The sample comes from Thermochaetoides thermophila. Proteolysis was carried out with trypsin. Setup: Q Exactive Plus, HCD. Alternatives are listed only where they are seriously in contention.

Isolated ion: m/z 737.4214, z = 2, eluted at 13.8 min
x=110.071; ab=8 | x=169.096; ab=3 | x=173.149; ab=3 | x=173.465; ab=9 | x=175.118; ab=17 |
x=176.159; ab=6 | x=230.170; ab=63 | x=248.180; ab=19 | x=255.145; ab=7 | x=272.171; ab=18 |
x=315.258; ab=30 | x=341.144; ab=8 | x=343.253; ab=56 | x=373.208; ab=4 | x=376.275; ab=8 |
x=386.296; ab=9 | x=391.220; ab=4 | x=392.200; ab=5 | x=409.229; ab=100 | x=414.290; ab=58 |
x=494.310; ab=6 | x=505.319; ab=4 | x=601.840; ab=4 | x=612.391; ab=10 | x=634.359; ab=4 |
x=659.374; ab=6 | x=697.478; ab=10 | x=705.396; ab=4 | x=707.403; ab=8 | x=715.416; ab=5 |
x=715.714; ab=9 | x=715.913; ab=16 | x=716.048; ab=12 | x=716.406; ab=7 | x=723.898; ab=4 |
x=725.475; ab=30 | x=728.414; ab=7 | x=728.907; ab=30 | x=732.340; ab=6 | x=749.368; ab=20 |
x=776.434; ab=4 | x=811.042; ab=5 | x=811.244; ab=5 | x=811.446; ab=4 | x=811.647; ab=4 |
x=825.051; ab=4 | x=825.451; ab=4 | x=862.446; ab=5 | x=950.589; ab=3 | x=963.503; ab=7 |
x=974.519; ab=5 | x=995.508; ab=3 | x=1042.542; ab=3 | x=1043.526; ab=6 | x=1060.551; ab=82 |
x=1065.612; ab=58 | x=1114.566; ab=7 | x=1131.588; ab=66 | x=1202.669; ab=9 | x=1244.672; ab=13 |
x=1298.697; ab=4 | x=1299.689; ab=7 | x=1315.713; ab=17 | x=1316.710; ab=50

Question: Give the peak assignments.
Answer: 110.071 immonium H, 169.096 int(AP), 175.118 y1, 230.170 cleaved tag, 255.145 y2-17, 272.171 y2, 315.258 a1, 341.144 int(PQD), 343.253 b1, 386.296 a2, 391.220 y3-18, 392.200 y3-17, 409.229 y3, 414.290 b2, 601.840 b9^2, 612.391 b4, 697.478 a5, 725.475 b5, 728.414 precursor-18^2, 728.907 precursor-17^2, 732.340 y6-17, 749.368 y6, 862.446 y7, 950.589 b7, 963.503 y8, 1042.542 y9-18, 1043.526 y9-17, 1060.551 y9, 1065.612 b8, 1114.566 y10-17, 1131.588 y10, 1202.669 b9

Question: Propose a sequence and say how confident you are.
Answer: {"[+229.1629]-IAPTLPQDHPR": "99%"}

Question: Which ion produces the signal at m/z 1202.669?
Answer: The signal at m/z 1202.669 is annotated b9: the first 9 residues (IAPTLPQDH), charge 1+.

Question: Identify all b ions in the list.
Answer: b1, b2, b4, b5, b7, b8 and b9.